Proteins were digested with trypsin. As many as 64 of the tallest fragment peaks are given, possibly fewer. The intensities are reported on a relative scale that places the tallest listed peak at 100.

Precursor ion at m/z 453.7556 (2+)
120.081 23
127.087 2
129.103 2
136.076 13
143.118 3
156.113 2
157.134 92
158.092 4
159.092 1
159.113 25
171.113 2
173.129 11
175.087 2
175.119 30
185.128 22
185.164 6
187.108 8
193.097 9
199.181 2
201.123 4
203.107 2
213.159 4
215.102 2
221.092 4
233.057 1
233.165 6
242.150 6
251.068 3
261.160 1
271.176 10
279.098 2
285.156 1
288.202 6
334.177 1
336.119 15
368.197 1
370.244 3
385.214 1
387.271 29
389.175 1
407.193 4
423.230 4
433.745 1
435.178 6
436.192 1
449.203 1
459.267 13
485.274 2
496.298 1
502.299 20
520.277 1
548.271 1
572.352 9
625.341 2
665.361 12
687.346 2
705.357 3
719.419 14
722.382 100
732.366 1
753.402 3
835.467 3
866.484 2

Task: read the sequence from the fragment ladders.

In neutral form, the 2+ precursor at m/z 453.7556 has a mass of 905.497 Da.

y fragments, read from the C-terminus, starting with one water and one proton (19.018):
y1 175.119: +156.101 = R
y2 288.202: +113.083 = L/I
y3 387.271: +99.069 = V
y4 502.299: +115.028 = D
y5 665.361: +163.062 = Y
y6 722.382: +57.021 = G
y7 835.467: +113.085 = L/I
From the last y ion to the whole peptide (MH+): 71.04 = A

b series, read from the N-terminus, beginning at a proton (1.007):
b2 185.128: +184.121 = a gap, perhaps A + L/I
b3 242.150: +57.022 = G

Calculated mass 905.497 Da; matched peptide ALGYDVLR. The mass differences alone cannot distinguish L from I.

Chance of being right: 0.99
What each peak is: immonium Y (136.08) | LG-CO internal (143.12) | a_2 (157.13) | y_1-NH3 (158.09) | LG internal (171.11) | y_1 (175.12) | b_2 (185.13) | VL-CO internal (185.16) | DV-CO internal (187.11) | GY-CO internal (193.10) | VL internal (213.16) | DV internal (215.10) | GY internal (221.09) | b_3 (242.15) | y_2-NH3 (271.18) | YD internal (279.10) | y_2 (288.20) | LGY internal (334.18) | GYD internal (336.12) | y_3-NH3 (370.24) | y_3 (387.27) | LGYD internal (449.20) | y_4-NH3 (485.27) | y_4 (502.30) | y_5 (665.36) | y_6-NH3 (705.36) | y_6 (722.38) | y_7 (835.47)